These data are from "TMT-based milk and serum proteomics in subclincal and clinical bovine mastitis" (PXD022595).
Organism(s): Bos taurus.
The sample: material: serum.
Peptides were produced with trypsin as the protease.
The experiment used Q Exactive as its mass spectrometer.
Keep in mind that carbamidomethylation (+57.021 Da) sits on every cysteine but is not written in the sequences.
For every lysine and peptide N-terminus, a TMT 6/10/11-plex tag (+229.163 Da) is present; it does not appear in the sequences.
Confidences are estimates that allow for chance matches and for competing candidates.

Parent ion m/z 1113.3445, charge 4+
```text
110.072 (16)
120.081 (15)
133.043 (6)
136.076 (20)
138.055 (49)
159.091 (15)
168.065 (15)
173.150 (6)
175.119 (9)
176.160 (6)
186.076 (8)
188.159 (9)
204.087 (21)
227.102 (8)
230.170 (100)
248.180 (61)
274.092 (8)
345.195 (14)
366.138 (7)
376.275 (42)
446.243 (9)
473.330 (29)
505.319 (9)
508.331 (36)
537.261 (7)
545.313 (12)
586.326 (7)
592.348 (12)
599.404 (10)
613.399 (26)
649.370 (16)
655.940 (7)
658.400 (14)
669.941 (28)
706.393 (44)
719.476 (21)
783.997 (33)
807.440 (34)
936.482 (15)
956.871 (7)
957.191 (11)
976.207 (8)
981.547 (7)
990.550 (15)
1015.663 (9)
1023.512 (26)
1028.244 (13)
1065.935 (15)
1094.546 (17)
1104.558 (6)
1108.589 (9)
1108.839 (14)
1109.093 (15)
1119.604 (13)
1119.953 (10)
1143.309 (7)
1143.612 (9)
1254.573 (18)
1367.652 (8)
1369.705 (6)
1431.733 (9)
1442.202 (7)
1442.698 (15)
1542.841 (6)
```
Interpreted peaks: 376.275 = y1 +K, 505.319 = y2 +E, 592.348 = y3 +S, 649.370 = y4 +G, 706.393 = y5 +G, 807.440 = y6 +T, 936.482 = y7 +E, 1023.512 = y8 +S, 1094.546 = y9 +A, 1254.573 = y10 +C, 1367.652 = y11 +L, 1442.202 = y24²⁺, 345.195 = b1 +D, 446.243 = b2 +T, 545.313 = b3 +V, 658.400 = b4 +I, 1015.663 = b5 +K, 508.331 = b5²⁺, 613.399 = b7²⁺ +PL, 669.941 = b8²⁺ +L, 719.476 = b9²⁺ +V, 783.997 = b10²⁺ +E, 956.871 = b21³⁺, 990.550 = b22³⁺ +T, 1028.244 = b23³⁺ +L, 1065.935 = b24³⁺ +L, 1108.589 = parent-H2O⁴⁺, 1108.839 = parent-NH3⁴⁺, 227.102 = internal EP, 120.081 = imm. F, 133.043 = imm. C(cam), 230.170 = tag ion, 1109.093 = parent-NH3⁴⁺ isotope, 1442.698 = y24²⁺ isotope
Putative peptide: DTVIKPLLVEPEGIEREETFNTLLCASETGGSEK via the M+1 peak (tentative); DTVIKPLLVEPEGIEREETFN(deam)TLLCASETGGSEK (doubtful); DTVIKPLLVEPEGIER(cit)EETFNTLLCASETGGSEK (doubtful)